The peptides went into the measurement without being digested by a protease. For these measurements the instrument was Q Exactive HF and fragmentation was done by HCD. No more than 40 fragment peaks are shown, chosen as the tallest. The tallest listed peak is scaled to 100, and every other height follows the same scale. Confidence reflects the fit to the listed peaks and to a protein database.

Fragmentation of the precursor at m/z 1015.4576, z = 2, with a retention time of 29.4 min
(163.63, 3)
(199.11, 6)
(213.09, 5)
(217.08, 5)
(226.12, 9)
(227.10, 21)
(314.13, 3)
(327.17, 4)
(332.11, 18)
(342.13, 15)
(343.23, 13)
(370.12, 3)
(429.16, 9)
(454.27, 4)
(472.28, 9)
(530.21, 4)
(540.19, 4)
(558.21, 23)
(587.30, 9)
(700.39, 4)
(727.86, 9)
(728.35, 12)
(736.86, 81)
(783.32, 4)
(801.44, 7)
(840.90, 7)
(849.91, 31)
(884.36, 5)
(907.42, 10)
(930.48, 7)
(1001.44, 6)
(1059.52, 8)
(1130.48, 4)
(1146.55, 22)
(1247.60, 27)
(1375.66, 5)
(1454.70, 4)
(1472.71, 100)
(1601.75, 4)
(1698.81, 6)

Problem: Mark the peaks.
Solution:
- y3, 343.23
- y4, 472.28
- y5, 587.30
- y6, 700.39
- y7, 801.44
- y8, 930.48
- y9, 1059.52
- y10, 1146.55
- y11, 1247.60
- y12, 1375.66
- y13, 1472.71
- y13^2+, 736.86
- y14, 1601.75
- y15, 1698.81
- y15^2+, 849.91
- y16^2+, 907.42
- b2, 217.08
- b3, 332.11
- b4, 429.16
- b5, 558.21
- b7, 783.32
- b8, 884.36
- y4-H2O, 454.27
- y13-H2O, 1454.70
- y13-H2O^2+, 727.86
- y13-NH3^2+, 728.35
- y15-H2O^2+, 840.90
- b5-H2O, 540.19
- a5, 530.21
- internal-PE-CO, 199.11
- internal-DP, 213.09
- internal-PQ, 226.12
- internal-PE, 227.10
- internal-PQT, 327.17
- internal-EDP, 342.13

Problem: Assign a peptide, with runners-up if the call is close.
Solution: {"SEDPEPQTSEETIDEPVK": "99%"}

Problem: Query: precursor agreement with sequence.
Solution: Calculation gives m/z 1015.4578, hence an error of -0.2 ppm.

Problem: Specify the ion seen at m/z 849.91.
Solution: The peak at m/z 849.91 is assigned to y15^2+, which represents the last 15 residues (PEPQTSEETIDEPVK), charge 2+.

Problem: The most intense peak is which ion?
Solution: Assignment for m/z 1472.71: y13, i.e. the last 13 residues (PQTSEETIDEPVK), charge 1+.